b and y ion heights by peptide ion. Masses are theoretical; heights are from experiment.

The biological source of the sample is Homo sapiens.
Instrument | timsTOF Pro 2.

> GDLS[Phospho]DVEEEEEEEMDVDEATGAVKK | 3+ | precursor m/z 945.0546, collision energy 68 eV
(275.208;347) "y2"
(374.276;388) "y3"
(445.313;694) "y4"
(502.335;413) "y5"
(509.282;298) "y10++"
(566.796;446) "y11++"
(568.165;74) "b5"
(603.382;198) "y6"
(632.316;620) "y12++"
(674.420;1000) "y7"
(696.837;868) "y13++"
(761.359;496) "y14++"
(803.462;611) "y8"
(918.489;479) "y9"
(1017.557;165) "y10"
(1019.444;421) "y18++"
(1083.965;99) "y19++"
(1133.499;587) "y20++"
(1263.625;174) "y12"
(1392.667;488) "y13"
(1441.489;190) "b12"
(1521.710;273) "y14"
(1570.532;314) "b13"
(1650.753;74) "y15"
(1779.795;91) "y16"

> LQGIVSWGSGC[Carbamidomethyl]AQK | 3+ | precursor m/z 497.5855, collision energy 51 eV
(242.150;553) "b2"
(275.171;1000) "y2"
(299.171;518) "b3"
(563.261;753) "y5"
(598.356;659) "b6"
(650.293;741) "y6"
(707.314;776) "y7"
(893.393;682) "y8"

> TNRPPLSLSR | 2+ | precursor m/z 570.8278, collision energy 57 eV
(372.199;1000) "b3"
(375.235;590) "y3"
(462.267;530) "y4"
(575.351;600) "y5"
(672.404;690) "y6"
(769.457;940) "y7"

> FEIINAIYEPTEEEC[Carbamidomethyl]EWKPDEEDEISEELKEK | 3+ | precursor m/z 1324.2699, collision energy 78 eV
(276.155;346) "y2"
(277.118;1000) "b2"
(390.202;439) "b3"
(404.250;252) "y3"
(503.286;304) "b4"
(517.334;383) "y4"
(617.329;308) "b5"
(646.377;271) "y5"
(688.366;351) "b6"
(739.349;355) "y12++"
(775.420;313) "y6"
(801.451;612) "b7"
(845.389;341) "y14++"
(862.452;378) "y7"
(964.514;173) "b8"
(975.536;168) "y8"
(1093.556;103) "b9"
(1104.578;276) "y9"
(1439.627;164) "y23++"
(1477.690;93) "y12"
(1504.148;285) "y24++"
(1585.680;220) "y25++"
(1642.222;238) "y26++"
(1678.785;168) "b14"
(1689.770;145) "y14"
(1734.762;42) "y28++"
(1791.304;135) "y29++"
(1817.865;89) "y15"
(1847.846;51) "y30++"

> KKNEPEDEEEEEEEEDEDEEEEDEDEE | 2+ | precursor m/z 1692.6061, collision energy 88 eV
(257.197;370) "b2"
(371.240;605) "b3"
(392.130;864) "y3"
(500.283;654) "b4"
(597.336;914) "b5"
(636.200;667) "y5"
(726.378;704) "b6"
(765.242;309) "y6"
(841.405;1000) "b7"
(894.285;679) "y7"
(970.448;111) "b8"
(1099.490;556) "b9"
(1152.370;617) "y9"
(1228.533;247) "b10"
(1267.397;161) "y10"
(1357.575;494) "b11"
(1396.439;235) "y11"
(1511.466;235) "y12"
(1615.661;481) "b13"
(1988.773;111) "b16"

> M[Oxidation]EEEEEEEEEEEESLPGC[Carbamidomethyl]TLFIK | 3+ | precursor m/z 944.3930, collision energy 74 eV
(260.197;386) "y2"
(277.085;436) "b2"
(406.128;1000) "b3"
(407.265;475) "y3"
(468.255;475) "y8++"
(520.349;356) "y4"
(535.170;703) "b4"
(621.397;475) "y5"
(664.213;475) "b5"
(697.355;515) "y12++"
(781.428;366) "y6"
(793.256;535) "b6"
(838.449;317) "y7"
(922.298;485) "b7"
(935.502;515) "y8"
(1048.586;218) "y9"
(1051.341;327) "b8"
(1135.618;366) "y10"
(1264.661;594) "y11"
(1309.426;287) "b10"
(1438.469;238) "b11"
(1567.511;198) "b12"
(1783.586;396) "b14"

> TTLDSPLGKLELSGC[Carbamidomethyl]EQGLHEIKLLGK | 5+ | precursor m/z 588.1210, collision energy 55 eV
(204.134;641) "y2"
(316.187;738) "b3"
(317.218;417) "y3"
(430.302;388) "y4"
(469.295;961) "y8++"
(554.348;524) "y10++"
(558.397;1000) "y5"
(615.298;543) "b6"
(671.481;330) "y6"
(678.374;252) "b13++"
(682.898;476) "y12++"
(728.383;543) "b7"
(762.914;602) "y13++"
(800.524;427) "y7"
(937.583;845) "y8"
(1050.667;204) "y9"
(1107.688;534) "y10"
(1133.555;563) "b21++"
(1155.626;515) "b11"

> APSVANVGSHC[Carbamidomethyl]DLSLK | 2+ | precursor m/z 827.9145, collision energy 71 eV
(169.097;169) "b2"
(256.129;421) "b3"
(260.197;469) "y2"
(347.229;172) "y3"
(355.198;365) "b4"
(426.235;273) "b5"
(460.313;341) "y4"
(540.278;175) "b6"
(575.340;294) "y5"
(639.346;68) "b7"
(696.367;95) "b8"
(735.371;169) "y6"
(783.400;142) "b9"
(872.429;208) "y7"
(920.458;142) "b10"
(959.461;249) "y8"
(1016.483;1000) "y9"
(1080.489;128) "b11"
(1115.551;451) "y10"
(1195.516;89) "b12"
(1229.594;329) "y11"
(1300.631;665) "y12"
(1308.600;169) "b13"
(1395.632;131) "b14"
(1399.700;140) "y13"
(1486.732;237) "y14"
(1508.716;98) "b15"

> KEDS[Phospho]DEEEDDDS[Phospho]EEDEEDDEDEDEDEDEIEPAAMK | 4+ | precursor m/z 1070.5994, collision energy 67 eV
(258.145;205) "b2"
(259.144;252) "y5++"
(278.153;338) "y2"
(328.102;198) "b5++"
(349.190;475) "y3"
(373.172;216) "b3"
(420.228;183) "y4"
(502.242;191) "y9++"
(517.280;1000) "y5"
(540.170;94) "b4"
(579.180;360) "b9++"
(646.323;716) "y6"
(655.197;115) "b5"
(688.798;324) "y12++"
(759.407;518) "y7"
(784.240;313) "b6"
(868.346;201) "y15++"
(888.450;360) "y8"
(906.748;191) "b14++"
(913.282;176) "b7"
(932.867;241) "y16++"
(1003.477;320) "y9"
(1028.783;306) "b16++"
(1042.325;72) "b8"
(1093.304;187) "b17++"
(1132.519;144) "y10"
(1157.352;252) "b9"
(1247.546;187) "y11"
(1272.379;216) "b10"
(1272.853;227) "b20++"
(1330.366;173) "b21++"
(1376.589;122) "y12"
(1387.406;147) "b11"
(1394.887;169) "b22++"
(1452.401;219) "b23++"
(1491.616;104) "y13"
(1683.447;140) "b13"
(1696.470;36) "b27++"
(1735.685;234) "y15"
(1760.992;216) "b28++"
(1812.489;83) "b14"
(1882.055;158) "b30++"
(1927.516;32) "b15"
(1954.109;219) "y32++"
(1966.100;137) "b32++"

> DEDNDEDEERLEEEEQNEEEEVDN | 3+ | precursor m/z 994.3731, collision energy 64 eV
(245.077;835) "b2"
(248.088;297) "y2"
(347.156;780) "y3"
(360.104;615) "b3"
(474.147;583) "b4"
(589.174;692) "b5"
(624.218;703) "b10++"
(718.216;681) "b6"
(734.284;472) "y6"
(745.282;901) "b12++"
(833.243;110) "b7"
(874.324;583) "b14++"
(962.286;99) "b8"
(977.369;989) "y8"
(1002.875;670) "b16++"
(1091.328;681) "b9"
(1188.939;505) "b19++"
(1247.429;99) "b10"
(1253.460;659) "b20++"
(1254.486;1000) "y20++"
(1317.982;352) "b21++"
(1360.514;99) "b11"
(1363.513;428) "y11"
(1369.021;417) "y22++"
(1425.029;549) "b23++"
(1489.556;714) "b12"
(1492.556;417) "y12"
(1618.599;110) "b13"
(1621.598;308) "y13"
(1876.684;110) "b15"

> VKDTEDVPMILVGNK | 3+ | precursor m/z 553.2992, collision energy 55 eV
(228.171;282) "b2"
(261.156;512) "y2"
(318.177;762) "y3"
(343.198;964) "b3"
(344.661;403) "b6++"
(417.246;911) "y4"
(444.245;190) "b4"
(530.330;677) "y5"
(543.305;202) "y10++"
(573.288;411) "b5"
(643.414;653) "y6"
(688.315;1000) "b6"
(774.454;512) "y7"
(787.383;544) "b7"
(871.507;218) "y8"
(884.436;286) "b8"
(1015.477;181) "b9"
(1214.645;52) "y11"

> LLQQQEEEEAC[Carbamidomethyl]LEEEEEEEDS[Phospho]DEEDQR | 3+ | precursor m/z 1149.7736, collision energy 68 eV
(175.119;330) "y1"
(227.175;352) "b2"
(303.178;1000) "y2"
(355.234;286) "b3"
(418.204;539) "y3"
(483.293;489) "b4"
(547.247;406) "y4"
(611.351;308) "b5"
(676.290;648) "y5"
(740.394;522) "b6"
(791.317;49) "y6"
(859.781;385) "y13++"
(869.436;110) "b7"
(924.302;231) "y14++"
(958.315;313) "y7"
(988.824;209) "y15++"
(998.479;330) "b8"
(1073.342;302) "y8"
(1125.381;319) "y17++"
(1127.521;126) "b9"
(1160.900;264) "y18++"
(1198.559;198) "b10"
(1202.385;148) "y9"
(1331.427;110) "y10"
(1358.589;104) "b11"
(1460.470;346) "y11"
(1471.673;148) "b12"
(1600.716;126) "b13"
(1718.555;324) "y13"
(1729.759;198) "b14"
(1847.597;99) "y14"
(1858.801;286) "b15"